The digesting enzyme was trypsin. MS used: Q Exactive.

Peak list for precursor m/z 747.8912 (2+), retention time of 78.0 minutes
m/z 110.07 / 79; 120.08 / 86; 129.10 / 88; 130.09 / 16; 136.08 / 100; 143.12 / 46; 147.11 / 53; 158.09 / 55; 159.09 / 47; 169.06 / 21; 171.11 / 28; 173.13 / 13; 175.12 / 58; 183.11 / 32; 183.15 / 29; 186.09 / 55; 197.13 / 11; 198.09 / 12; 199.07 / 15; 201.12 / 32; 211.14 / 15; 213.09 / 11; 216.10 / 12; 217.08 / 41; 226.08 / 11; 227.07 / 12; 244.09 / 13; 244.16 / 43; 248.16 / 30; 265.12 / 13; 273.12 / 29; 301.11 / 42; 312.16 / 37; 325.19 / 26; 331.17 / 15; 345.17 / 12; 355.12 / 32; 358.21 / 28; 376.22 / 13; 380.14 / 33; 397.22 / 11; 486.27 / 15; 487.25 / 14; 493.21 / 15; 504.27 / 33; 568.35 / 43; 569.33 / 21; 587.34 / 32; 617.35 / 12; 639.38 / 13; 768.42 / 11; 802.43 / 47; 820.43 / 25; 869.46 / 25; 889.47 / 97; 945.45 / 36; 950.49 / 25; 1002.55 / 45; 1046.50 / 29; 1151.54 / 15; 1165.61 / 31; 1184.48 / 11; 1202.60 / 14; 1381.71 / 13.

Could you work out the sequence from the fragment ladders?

The precursor ion (m/z 747.8912, charge 2+) has a neutral mass of 1493.768 Da.

Start at 19.018 (water plus a proton) and follow the y series from the C-terminus:
y1 147.11: +128.09 = K
y2 248.16: +101.05 = T
y3 376.22: +128.06 = Q
y4 504.27: +128.05 = Q
y5 617.35: +113.08 = L/I
y7 802.43: +185.08 = possibly A + N, or G + Q
y8 889.47: +87.04 = S
y9 1002.55: +113.08 = L/I
y10 1165.61: +163.06 = Y
From the end of the y ladder to the whole peptide (MH+): 329.17 = an open gap

These steps get as far as <329.17>YLS<185.08>LQQTK, leaving the gaps open. Each L may be isoleucine.

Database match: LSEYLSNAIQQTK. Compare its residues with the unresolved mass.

329.17: LSE, 329.159 by calculation
185.08: NA, 185.080 by calculation
Whole peptide: calculated 1493.773 Da, measured 1493.768.

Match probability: 99%
Fragment ions:
ion	m/z
y1-H2O	129.10
y1-NH3	130.09
immonium Y	136.08
y1	147.11
a2	173.13
b2-H2O	183.11
b2	201.12
y2	248.16
int(SNA)	273.12
b3-H2O	312.16
y3-H2O	358.21
y3	376.22
int(SEY)	380.14
y4-H2O	486.27
y4-NH3	487.25
y4	504.27
y5	617.35
y7	802.43
y8	889.47
y9	1002.55
y10	1165.61
y12	1381.71